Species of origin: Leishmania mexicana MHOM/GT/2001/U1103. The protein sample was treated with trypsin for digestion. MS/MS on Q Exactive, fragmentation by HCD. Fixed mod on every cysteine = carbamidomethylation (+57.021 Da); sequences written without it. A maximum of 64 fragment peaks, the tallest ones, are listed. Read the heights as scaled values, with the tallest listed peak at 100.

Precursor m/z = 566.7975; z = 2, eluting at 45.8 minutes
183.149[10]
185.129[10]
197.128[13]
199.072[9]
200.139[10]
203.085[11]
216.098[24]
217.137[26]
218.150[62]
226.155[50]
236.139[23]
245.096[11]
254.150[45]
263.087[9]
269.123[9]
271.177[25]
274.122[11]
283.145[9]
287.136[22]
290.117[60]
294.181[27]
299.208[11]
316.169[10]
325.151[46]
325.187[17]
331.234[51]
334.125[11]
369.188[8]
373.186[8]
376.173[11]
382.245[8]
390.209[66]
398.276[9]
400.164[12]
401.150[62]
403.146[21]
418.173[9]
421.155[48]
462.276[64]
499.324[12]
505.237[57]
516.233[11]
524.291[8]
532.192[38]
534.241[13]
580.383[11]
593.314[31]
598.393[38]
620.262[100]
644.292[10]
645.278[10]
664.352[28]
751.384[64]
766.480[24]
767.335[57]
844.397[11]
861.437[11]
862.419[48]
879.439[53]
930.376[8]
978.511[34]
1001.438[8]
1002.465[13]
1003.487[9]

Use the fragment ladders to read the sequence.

The 2+ precursor at m/z 566.7975 corresponds to a neutral mass of 1131.580 Da.

y ladder as read from the C-terminus, with water plus a proton (19.018) as the base:
y2 218.150: +199.132 = a gap that may be A + K (this step gives no order)
y3 331.234: +113.084 = L/I
y4 462.276: +131.042 = M
y5 593.314: +131.038 = M
y6 664.352: +71.038 = A
y7 751.384: +87.032 = S
y8 879.439: +128.055 = Q
y9 978.511: +99.072 = V
What is left from the last y ion to MH+: 154.08 = a gap that may be G + P (this step gives no order)

The steps fix [154.08 Da]VQSAMML[199.132 Da], where a mass stands for residues that they leave open. L is written for L/I.

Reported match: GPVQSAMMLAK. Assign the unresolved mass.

GP weighs 154.074, for the gap of 154.08.
AK weighs 199.132, for the gap of 199.132.
The whole peptide comes to 1131.578 Da, against 1131.580 measured.

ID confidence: 0.99
Fragment annotation: 218.15 y2 | 331.23 y3 | 462.28 y4 | 593.31 y5 | 664.35 y6 | 751.38 y7 | 879.44 y8 | 978.51 y9 | 254.15 b3 | 200.14 y2-H2O | 861.44 y8-H2O | 862.42 y8-NH3 | 236.14 b3-H2O | 226.16 a3 | 269.12 internal-QSA-H2O | 287.14 internal-QSA | 290.12 internal-SAM | 316.17 internal-MLA | 325.19 internal-PVQ | 334.13 internal-AMM | 376.17 internal-MML | 418.17 internal-QSAM | 421.16 internal-SAMM